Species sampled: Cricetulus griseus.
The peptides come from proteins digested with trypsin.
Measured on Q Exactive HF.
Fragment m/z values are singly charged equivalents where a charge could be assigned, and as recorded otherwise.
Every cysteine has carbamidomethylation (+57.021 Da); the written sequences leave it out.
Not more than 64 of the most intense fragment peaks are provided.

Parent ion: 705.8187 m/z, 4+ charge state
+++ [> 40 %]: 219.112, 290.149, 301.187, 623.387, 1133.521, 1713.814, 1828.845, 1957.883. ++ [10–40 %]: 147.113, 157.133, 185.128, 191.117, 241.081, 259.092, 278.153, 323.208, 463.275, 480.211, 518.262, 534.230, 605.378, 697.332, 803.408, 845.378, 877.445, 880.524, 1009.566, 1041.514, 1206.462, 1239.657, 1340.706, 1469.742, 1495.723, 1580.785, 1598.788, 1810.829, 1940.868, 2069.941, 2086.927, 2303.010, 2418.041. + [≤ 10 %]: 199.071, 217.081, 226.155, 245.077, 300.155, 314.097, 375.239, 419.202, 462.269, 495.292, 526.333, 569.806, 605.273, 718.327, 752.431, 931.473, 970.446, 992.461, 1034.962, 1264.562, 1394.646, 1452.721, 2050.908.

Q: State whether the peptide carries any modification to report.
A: None.

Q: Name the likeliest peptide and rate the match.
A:
  FAALDSEEEDDEETTEEKEPPKPGK	very high

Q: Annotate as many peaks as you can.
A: 147.11: y1+, 301.19: y3+, 526.33: y5+, 623.39: y6+, 752.43: y7+, 880.52: y8+, 1009.57: y9+, 569.81: y10++, 1239.66: y11+, 1340.71: y12+, 1469.74: y13+, 1598.79: y14+, 1713.81: y15+, 1828.85: y16+, 1957.88: y17+, 2086.93: y18+, 2303.01: y20+, 2418.04: y21+, 219.11: b2+, 290.15: b3+, 518.26: b5+, 1452.72: y13-NH3+, 1580.79: y14-H2O+, 1810.83: y16-H2O+, 1940.87: y17-NH3+, 970.45: y17-H2O++, 1034.96: y18-H2O++, 191.12: a2+, 157.13: internal-AL-CO, 185.13: internal-AL, 199.07: internal-SE-H2O, 217.08: internal-SE, 226.16: internal-PK, 241.08: internal-EE-H2O, 245.08: internal-ED, 259.09: internal-EE, 300.16: internal-ALD, 323.21: internal-PPK

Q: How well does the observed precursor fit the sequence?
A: The computed m/z is 705.8200; the error is therefore -1.8 ppm.

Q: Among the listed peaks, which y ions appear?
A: y1, y3, y5, y6, y7, y8, y9, y10, y11, y12, y13, y14, y15, y16, y17, y18, y20 and y21.

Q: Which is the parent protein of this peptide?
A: ATP-binding cassette sub-family F member 1 (Abcf1, A0A9J7J6T0), residues 195 to 219.

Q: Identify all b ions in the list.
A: b2, b3 and b5.